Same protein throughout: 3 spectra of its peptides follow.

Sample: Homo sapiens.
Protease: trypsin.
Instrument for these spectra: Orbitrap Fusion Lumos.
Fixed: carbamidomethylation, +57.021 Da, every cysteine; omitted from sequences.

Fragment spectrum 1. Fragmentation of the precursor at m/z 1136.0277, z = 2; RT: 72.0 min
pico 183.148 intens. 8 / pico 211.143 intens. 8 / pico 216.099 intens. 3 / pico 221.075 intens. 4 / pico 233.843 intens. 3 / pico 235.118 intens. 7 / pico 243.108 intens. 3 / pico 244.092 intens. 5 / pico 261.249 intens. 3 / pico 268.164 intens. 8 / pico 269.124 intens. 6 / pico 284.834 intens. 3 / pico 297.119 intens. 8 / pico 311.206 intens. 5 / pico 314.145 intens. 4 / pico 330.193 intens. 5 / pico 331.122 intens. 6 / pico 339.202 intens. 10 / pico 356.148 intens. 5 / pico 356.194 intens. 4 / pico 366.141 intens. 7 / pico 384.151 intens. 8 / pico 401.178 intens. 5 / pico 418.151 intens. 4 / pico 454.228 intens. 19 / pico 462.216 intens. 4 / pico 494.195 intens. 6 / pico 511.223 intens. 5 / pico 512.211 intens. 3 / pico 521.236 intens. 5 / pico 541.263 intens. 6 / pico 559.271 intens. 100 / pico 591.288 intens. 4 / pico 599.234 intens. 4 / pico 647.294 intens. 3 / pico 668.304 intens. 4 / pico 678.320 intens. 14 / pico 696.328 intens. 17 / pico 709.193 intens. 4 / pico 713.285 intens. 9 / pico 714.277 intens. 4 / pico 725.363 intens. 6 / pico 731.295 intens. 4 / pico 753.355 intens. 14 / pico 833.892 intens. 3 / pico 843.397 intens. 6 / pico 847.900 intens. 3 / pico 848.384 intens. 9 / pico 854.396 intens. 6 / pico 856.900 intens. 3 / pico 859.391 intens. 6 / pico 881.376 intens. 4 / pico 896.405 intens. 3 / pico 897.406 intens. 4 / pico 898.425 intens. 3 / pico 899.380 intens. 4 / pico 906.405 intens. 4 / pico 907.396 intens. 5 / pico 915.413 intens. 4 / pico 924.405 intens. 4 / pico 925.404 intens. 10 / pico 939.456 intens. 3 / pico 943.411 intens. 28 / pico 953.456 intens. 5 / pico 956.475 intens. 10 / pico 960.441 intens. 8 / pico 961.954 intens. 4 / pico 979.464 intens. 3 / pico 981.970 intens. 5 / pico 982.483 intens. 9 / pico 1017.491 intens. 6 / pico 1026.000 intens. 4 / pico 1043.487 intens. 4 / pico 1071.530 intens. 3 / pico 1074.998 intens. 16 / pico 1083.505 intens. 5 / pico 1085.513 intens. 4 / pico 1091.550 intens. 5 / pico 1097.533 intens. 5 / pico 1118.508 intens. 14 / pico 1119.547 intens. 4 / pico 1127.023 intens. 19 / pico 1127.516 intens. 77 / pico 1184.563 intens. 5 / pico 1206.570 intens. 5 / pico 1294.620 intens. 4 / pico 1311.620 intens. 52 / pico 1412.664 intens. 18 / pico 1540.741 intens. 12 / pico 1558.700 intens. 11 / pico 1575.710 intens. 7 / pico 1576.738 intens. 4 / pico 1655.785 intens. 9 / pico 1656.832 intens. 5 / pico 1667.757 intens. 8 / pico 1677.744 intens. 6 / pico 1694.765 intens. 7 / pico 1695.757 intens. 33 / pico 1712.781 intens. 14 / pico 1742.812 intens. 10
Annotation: y2 = 221.075 | y5 = 462.216 | y6 = 559.271 | y7 = 696.328 | y8 = 843.397 | y9 = 956.475 | y10 = 1085.513 | y12 = 1311.620 | y13 = 1412.664 | y14 = 1540.741 | y15 = 1655.785 | y16 = 1742.812 | y18^2 = 979.464 | y20^2 = 1043.487 | b3 = 243.108 | b4 = 314.145 | b5 = 401.178 | b8 = 731.295 | b9 = 859.391 | b10 = 960.441 | b15 = 1575.710 | b16 = 1712.781 | b16^2 = 856.900 | b18^2 = 961.954 | b20^2 = 1026.000 | b21^2 = 1083.505 | y4-18 = 331.122 | y6-18 = 541.263 | y7-18 = 678.320 | b4-17 = 297.119 | b5-17 = 384.151 | b6-18 = 511.223 | b6-17 = 512.211 | b7-17 = 599.234 | b8-18 = 713.285 | b8-17 = 714.277 | b10-17 = 943.411 | b15-17 = 1558.700 | b16-18 = 1694.765 | b16-17 = 1695.757 | b16-18^2 = 847.900 | b16-17^2 = 848.384 | b17-18^2 = 896.405 | b18-17^2 = 953.456 | b19-17^2 = 981.970 | b20-17^2 = 1017.491 | b21-17^2 = 1074.998 | prec-18^2 = 1127.023 | prec-17^2 = 1127.516 | internal-PL-28 = 183.148 | internal-PL = 211.143 | internal-SQ = 216.099 | internal-HP = 235.118 | internal-GAD = 244.092 | internal-PLG = 268.164 | internal-PLGA = 339.202 | internal-PLGAD = 454.228 | internal-PEELFH = 753.355
Leading candidate: QGGASQSDKTPEELFHPLGADS [0.99]

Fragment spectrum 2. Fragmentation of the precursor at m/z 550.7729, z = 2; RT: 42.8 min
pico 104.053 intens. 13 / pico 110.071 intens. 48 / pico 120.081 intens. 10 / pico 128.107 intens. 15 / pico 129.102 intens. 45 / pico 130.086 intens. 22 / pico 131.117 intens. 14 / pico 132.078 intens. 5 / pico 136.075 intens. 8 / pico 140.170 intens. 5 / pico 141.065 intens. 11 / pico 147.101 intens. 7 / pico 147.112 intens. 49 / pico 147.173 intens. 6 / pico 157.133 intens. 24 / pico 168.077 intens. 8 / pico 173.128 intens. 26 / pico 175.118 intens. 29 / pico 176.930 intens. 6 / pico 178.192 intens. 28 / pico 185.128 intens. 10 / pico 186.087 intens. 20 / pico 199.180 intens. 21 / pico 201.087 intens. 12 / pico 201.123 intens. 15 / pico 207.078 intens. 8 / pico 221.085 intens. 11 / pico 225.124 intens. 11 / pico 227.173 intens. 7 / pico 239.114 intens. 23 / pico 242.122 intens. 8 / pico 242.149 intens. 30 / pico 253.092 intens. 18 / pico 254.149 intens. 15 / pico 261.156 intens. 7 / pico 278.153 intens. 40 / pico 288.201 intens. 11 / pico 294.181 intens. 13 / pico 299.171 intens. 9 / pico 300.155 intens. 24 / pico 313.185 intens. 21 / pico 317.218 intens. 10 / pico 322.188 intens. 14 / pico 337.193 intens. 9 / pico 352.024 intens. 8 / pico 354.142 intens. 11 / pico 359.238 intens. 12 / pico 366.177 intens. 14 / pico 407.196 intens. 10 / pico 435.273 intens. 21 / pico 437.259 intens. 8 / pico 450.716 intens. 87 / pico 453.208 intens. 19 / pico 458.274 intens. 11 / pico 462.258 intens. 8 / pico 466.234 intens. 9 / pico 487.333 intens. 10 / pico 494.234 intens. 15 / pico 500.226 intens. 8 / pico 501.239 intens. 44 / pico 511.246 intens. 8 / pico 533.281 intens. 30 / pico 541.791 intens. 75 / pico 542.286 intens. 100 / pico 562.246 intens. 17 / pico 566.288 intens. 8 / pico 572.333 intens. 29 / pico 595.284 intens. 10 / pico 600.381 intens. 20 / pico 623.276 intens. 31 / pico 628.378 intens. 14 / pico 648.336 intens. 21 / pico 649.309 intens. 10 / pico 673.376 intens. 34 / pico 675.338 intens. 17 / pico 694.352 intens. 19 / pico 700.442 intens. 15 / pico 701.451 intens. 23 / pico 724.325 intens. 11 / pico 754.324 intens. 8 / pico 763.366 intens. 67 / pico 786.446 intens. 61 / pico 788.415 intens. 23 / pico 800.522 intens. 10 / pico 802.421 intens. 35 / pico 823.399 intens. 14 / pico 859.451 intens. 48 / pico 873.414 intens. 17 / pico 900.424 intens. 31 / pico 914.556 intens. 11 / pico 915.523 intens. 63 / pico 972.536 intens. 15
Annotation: y1 = 147.112 | y2 = 278.153 | y3 = 407.196 | y5 = 648.336 | y6 = 763.366 | y7 = 900.424 | y7^2 = 450.716 | y8^2 = 501.239 | b2 = 201.123 | b4 = 453.208 | b5 = 566.288 | b6 = 694.352 | b7 = 823.399 | y1-18 = 129.102 | y1-17 = 130.086 | a2 = 173.128 | internal-THD = 354.142 | internal-HDL = 366.177 | internal-HDLQ = 494.234 | imm. M = 104.053 | imm. H = 110.071
Leading candidate: VTHDLQEMK [0.99]

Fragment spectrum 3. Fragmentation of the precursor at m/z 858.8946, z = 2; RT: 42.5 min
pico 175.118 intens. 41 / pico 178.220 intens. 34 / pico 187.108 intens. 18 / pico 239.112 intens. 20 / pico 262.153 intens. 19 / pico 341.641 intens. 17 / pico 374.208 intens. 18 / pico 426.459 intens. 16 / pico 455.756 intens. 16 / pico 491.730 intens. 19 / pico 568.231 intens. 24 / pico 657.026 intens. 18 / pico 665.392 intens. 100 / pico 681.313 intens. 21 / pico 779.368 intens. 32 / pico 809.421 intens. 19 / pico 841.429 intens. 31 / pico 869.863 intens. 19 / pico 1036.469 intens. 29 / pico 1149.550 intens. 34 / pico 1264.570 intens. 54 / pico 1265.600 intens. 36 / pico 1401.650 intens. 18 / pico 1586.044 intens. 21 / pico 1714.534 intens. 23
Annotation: y1 = 175.118 | y2 = 262.153 | y6 = 779.368 | y8 = 1036.469 | y9 = 1149.550 | y10 = 1264.570 | y11 = 1401.650 | b5 = 568.231 | b6 = 681.313 | a2 = 187.108 | internal-TH = 239.112
Leading candidate: DVTHDLQEMKEESR [0.99]

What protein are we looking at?
Solute carrier family 2, facilitated glucose transporter member 1 (SLC2A1, P11166).

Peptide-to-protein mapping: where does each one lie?
DVTHDLQEMKEESR (236-249), VTHDLQEMK (237-245), QGGASQSDKTPEELFHPLGADS (469-490).

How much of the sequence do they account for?
36 of 492 residues, which is 7%.